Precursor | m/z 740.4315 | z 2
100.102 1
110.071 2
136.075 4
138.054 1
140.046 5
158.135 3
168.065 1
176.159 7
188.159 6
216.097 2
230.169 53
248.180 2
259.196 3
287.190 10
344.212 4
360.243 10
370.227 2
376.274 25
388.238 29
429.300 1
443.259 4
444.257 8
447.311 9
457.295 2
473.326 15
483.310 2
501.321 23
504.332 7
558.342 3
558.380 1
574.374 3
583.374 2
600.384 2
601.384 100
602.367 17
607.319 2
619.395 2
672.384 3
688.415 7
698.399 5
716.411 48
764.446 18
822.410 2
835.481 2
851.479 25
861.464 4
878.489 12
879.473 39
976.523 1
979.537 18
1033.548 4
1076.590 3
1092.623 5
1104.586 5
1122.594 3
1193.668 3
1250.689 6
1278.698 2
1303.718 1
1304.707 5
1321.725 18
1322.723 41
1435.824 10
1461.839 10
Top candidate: (tmt)-GTITNYPGAK(tmt)
Estimated confidence: 0.99
Modified residues: a TMT 6/10/11-plex tag on the N-terminus and a TMT 6/10/11-plex tag on K10 | Molecular formula: C61[13C]8H112N14[15N]2O19 | Monoisotopic mass: 1478.8499 Da | Protein: Glutamate dehydrogenase (NEMVEDRAFT_v1g243194, A7S6F3) | Protein positions: 339-348 | Taxon: Nematostella vectensis
Annotated peaks: 136.075 is Imm-Y | 216.097 is int. TN | 230.169 is cleaved tag | 259.196 is a1 | 287.190 is b1 | 360.243 is a2 | 370.227 is b2-H2O | 376.274 is y1 | 388.238 is b2 | 429.300 is y2-H2O | 447.311 is y2 | 473.326 is a3 | 483.310 is b3-H2O | 501.321 is b3 | 504.332 is y3 | 574.374 is a4 | 583.374 is y4-H2O | 601.384 is y4 | 602.367 is b4 | 688.415 is a5 | 698.399 is b5-H2O | 716.411 is b5 | 764.446 is y5 | 851.479 is a6 | 861.464 is b6-H2O | 878.489 is y6 | 879.473 is b6 | 976.523 is b7 | 979.537 is y7 | 1033.548 is b8 | 1076.590 is a9 | 1092.623 is y8 | 1104.586 is b9 | 1193.668 is y9

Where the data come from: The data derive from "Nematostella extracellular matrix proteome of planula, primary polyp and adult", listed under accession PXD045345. Material from Nematostella vectensis was analysed. Sample details: material: decellularized mesoglea (extracellular matrix). The digest was prepared with trypsin. Acquisition instrument: Q Exactive.